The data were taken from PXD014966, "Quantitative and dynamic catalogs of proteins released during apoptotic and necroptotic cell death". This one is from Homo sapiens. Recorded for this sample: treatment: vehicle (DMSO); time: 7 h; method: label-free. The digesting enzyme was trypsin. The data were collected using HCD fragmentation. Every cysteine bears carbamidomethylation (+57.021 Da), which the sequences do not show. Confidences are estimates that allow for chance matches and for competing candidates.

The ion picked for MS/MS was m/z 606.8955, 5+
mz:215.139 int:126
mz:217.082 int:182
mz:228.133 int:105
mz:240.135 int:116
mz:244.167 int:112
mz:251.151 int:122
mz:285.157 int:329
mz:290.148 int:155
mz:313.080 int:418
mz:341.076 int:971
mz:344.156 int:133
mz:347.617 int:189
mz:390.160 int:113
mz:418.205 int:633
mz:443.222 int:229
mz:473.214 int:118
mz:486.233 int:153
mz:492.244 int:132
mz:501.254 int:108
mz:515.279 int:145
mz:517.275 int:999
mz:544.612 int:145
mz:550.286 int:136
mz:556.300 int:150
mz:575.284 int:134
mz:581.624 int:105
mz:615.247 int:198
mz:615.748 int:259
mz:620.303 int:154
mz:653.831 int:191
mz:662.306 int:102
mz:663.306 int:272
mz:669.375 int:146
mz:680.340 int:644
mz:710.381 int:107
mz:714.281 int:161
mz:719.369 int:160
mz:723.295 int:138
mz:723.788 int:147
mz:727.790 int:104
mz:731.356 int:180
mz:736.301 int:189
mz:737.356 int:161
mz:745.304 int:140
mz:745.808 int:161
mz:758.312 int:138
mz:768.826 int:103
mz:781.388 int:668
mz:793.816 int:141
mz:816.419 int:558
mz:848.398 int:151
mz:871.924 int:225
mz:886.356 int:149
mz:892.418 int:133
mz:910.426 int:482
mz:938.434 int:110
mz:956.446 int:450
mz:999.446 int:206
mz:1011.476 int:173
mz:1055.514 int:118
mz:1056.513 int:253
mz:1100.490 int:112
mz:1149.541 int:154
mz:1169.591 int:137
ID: SEGTARPAETGDVQPDIHLTSAEHENLR, probability 90%
Mods: none; Formula: C125H200N40O48; Monoisotopic mass: 3029.4439 Da; Matched intensity: 14%; Backbone bonds with an ion: 7 of 27; Protein's organism: Homo sapiens; Stretches of unproven order: S1-E2, G3-Q14, P15-D16, T20-S21, A22-R28
Marked peaks: 217.08: b(2), 290.15: y(7)(3+), 544.61: y(14)(3+), 653.83: y(11)(2+), 710.38: y(12)(2+), 816.42: y(14)(2+), 871.92: y(15)-17(2+), 938.43: y(8)-17, 1056.51: y(9), 1169.59: y(10)